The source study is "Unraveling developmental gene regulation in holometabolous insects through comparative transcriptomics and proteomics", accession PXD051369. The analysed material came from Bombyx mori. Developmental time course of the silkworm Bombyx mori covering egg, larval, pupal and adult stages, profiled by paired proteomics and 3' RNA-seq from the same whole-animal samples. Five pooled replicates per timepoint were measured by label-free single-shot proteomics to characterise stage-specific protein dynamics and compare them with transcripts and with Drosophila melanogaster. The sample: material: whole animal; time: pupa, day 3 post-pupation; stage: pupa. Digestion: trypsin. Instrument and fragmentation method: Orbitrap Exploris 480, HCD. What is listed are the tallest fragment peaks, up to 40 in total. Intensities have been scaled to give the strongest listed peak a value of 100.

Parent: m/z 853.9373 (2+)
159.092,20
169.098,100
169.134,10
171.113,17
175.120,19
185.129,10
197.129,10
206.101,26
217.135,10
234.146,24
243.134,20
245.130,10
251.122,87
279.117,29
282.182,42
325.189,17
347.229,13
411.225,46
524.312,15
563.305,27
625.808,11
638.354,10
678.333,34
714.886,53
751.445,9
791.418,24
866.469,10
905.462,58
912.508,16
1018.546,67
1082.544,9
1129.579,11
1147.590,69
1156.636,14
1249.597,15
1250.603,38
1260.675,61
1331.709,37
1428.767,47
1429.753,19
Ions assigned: y2 at 234.146, y3 at 347.229, y5 at 563.305, y6 at 678.333, y7 at 791.418, y8 at 905.462, y9 at 1018.546, y10 at 1147.590, y11 at 1260.675, y12 at 1331.709, y13 at 1428.767, y13^2+ at 714.886, b2 at 279.117, y10-H2O at 1129.579, a2 at 251.122, PA internal at 169.098, AL internal at 185.129, FP-CO internal at 217.135, LE internal at 243.134, FP internal at 245.130, PAL internal at 282.182, PALE internal at 411.225, PALEL internal at 524.312, PALELN internal at 638.354
Suggested sequence: MFPALELNIDSELSK (confidence 99%)
PTMs: none
Formula: C76H123N17O25S
Precursor error: +0.2 ppm
Bonds covered: 11 of 14
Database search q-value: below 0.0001
Source protein: Adenylosuccinate synthetase (A0A8R2R9Y5)
Location: 201-215
Species: Bombyx mori
Neutral mass: 1705.860 Da